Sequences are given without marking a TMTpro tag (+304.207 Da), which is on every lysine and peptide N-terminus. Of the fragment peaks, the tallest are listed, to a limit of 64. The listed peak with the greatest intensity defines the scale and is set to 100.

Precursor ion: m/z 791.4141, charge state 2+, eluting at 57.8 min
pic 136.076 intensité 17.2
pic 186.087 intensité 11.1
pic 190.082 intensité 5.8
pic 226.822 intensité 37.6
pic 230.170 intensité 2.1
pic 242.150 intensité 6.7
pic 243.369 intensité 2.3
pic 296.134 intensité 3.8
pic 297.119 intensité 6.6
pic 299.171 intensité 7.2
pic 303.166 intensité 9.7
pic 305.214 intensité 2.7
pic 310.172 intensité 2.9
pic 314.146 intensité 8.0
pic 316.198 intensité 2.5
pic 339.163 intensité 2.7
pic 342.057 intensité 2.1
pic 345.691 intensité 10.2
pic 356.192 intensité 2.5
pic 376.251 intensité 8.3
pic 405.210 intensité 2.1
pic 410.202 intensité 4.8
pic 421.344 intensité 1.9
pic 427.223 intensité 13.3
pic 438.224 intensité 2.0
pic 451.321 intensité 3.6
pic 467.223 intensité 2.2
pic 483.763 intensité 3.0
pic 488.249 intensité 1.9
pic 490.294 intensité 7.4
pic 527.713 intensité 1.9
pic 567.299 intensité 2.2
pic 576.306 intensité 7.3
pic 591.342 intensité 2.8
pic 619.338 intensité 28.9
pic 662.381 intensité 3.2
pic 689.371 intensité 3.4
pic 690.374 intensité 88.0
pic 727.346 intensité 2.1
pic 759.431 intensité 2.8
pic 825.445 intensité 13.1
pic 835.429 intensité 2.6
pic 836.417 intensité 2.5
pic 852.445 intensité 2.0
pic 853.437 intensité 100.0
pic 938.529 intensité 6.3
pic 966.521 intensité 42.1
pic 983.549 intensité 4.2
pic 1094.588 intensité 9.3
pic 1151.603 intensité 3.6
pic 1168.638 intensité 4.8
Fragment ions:
y(2) +GN 190.082
y(3) +L 303.166
y(5) +GQ 488.249
b(1) +A 376.251
b(2) +N 490.294
b(3) +E 619.338
b(4) +A 690.374
b(5) +Y 853.437
b(6) +L 966.521
b(7) +Q 1094.588
b(8) +G 1151.603
b(5)-H2O 835.429
b(5)-NH3 836.417
a(3) 591.342
a(4) 662.381
a(5) 825.445
a(6) 938.529
int QG 186.087
int LQ 242.150
int LQG 299.171
int QGQ 314.146
int GQLG 356.192
int YLQ 405.210
Imm-Y 136.076
whole tag 305.214
Possible peptides: {"ANEAYLQGQLGN": "99%"}
Molecular formula: C62[13C]7H109N17[15N]2O23
Calculated monoisotopic mass: 1580.8119 Da
Share of listed intensity explained: 75%
Cleavages seen: 10 of 11
Termini: one end was not made by the enzyme
Order not fixed by the main ion series: G11-N12

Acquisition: The protease here was trypsin. Instrument = Orbitrap Fusion Lumos.